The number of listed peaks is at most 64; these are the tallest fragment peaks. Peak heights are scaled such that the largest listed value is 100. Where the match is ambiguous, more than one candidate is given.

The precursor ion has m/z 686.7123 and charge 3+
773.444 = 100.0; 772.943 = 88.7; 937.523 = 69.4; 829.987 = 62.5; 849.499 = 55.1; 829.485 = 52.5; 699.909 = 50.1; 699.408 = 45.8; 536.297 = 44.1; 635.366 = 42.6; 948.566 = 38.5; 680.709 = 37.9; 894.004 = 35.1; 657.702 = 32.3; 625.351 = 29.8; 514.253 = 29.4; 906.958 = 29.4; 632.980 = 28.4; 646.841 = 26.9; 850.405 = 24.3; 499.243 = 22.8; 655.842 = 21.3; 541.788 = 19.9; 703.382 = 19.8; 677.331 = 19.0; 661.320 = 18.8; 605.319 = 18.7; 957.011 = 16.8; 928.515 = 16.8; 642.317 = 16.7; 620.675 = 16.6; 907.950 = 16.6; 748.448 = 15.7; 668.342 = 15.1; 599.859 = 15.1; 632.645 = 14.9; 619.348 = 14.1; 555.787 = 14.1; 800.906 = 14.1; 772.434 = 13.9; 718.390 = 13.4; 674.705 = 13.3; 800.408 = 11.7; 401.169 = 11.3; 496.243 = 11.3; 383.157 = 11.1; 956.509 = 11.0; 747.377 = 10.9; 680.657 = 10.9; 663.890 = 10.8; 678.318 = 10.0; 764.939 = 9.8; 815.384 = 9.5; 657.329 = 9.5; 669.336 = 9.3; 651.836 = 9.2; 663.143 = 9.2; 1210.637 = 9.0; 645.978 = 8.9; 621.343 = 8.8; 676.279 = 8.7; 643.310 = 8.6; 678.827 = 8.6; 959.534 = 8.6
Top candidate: SPSELFAQHIVTIVHH[Oxidation]VK
Probability: 35%
Competing matches: SPSELFAQHIVTIVH[Oxidation]HVK (prob. 35%); other (prob. 30%)
Measured neutral mass: 2057.115 Da
Peak identities for the first candidate: 536.297 = y4, 635.366 = y5, 748.448 = y6, 849.499 = y7, 948.566 = y8, 599.859 = y10++, 663.890 = y11++, 699.408 = y12++, 772.943 = y13++, 829.485 = y14++, 894.004 = y15++, 937.523 = y16++, 625.351 = y16+++, 657.702 = y17+++, 401.169 = b4, 514.253 = b5, 661.320 = b6, 499.243 = b9++, 555.787 = b10++, 605.319 = b11++, 655.842 = b12++, 956.509 = b17++, 928.515 = y16-H2O++, 383.157 = b4-H2O, 496.243 = b5-H2O, 643.310 = b6-H2O, 646.841 = b12-H2O++, 703.382 = b13-H2O++, 680.709 = p-H2O+++, 699.909 = y12++ isotope, 773.444 = y13++ isotope, 829.987 = y14++ isotope, 957.011 = b17++ isotope

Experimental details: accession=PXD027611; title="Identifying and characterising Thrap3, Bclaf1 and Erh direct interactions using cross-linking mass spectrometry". The sample material stems from Mus musculus. Sample details: strain: mouse embryonic stem cells; material: nuclear extract; treatment: DSSO cross-linking; extract: anti-ARID1A immunoprecipitation, high-pH reversed-phase fractionated. The digest was prepared with trypsin. Instrument: Orbitrap Fusion Lumos (fragmentation by CID).